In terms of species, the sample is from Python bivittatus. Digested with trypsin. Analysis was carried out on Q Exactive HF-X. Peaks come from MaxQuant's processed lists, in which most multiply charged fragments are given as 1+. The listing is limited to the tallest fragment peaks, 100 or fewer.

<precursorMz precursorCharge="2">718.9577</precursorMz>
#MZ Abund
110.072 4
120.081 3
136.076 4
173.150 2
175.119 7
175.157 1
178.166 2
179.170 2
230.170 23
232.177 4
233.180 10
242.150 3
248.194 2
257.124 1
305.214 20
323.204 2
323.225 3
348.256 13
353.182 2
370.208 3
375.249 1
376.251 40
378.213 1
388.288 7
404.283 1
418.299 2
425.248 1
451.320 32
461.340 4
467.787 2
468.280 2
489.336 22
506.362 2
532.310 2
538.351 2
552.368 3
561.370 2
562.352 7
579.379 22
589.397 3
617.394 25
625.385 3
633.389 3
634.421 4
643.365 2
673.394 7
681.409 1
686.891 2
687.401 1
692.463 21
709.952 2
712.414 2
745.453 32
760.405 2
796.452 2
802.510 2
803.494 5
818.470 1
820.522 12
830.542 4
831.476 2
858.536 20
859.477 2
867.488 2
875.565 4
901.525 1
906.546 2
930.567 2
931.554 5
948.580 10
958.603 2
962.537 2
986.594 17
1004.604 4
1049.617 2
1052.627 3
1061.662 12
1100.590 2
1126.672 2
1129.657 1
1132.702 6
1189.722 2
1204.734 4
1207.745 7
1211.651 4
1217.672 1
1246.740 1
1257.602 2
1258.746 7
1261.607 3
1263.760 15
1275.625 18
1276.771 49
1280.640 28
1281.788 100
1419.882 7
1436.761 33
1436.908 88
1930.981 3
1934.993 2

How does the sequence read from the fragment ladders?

With m/z 718.9577 and charge 2+, the precursor has a neutral mass of 1435.901 Da.

y-ion series, C-terminus onward, starting at 19.018 (water plus a proton):
y1 451.320: +432.302 = K(+304.21)
y2 579.379: +128.059 = Q
y3 692.463: +113.084 = L/I
y4 820.522: +128.059 = Q
y5 948.580: +128.058 = Q
y6 1061.662: +113.082 = L/I
Final y -> MH+: 375.25 = A with the terminal +304.21

From a start of one proton (1.007), the b ions read from the N-terminal end:
b1 376.251: +375.244 = A with the terminal +304.21
b2 489.336: +113.085 = L/I
b3 617.394: +128.058 = Q
b4 745.453: +128.059 = Q
b5 858.536: +113.083 = L/I
b6 986.594: +128.058 = Q
From the final b ion to the whole peptide (MH+ minus water): 432.30 = K(+304.21)

The matching sequence is (+304.21)-ALQQLQK(+304.21), which has a calculated mass of 1435.901 Da. Telling L from I takes more than these masses.

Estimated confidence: 99%
Annotated peaks: 1436.908 [parent], 376.251 [b1], 745.453 [b4], 451.320 [y1], 617.394 [b3], 489.336 [b2], 579.379 [y2], 692.463 [y3], 858.536 [b5], 305.214 [cleaved tag], 986.594 [b6], 348.256 [a1], 820.522 [y4], 1061.662 [y6], 948.580 [y5], 562.352 [y2-NH3], 931.554 [y5-NH3], 803.494 [y4-NH3], 461.340 [a2], 830.542 [a5], 370.208 [int LQQ], 589.397 [a3], 561.370 [y2-H2O], 802.510 [y4-H2O], 958.603 [a6], 709.952 [parent-H2O++]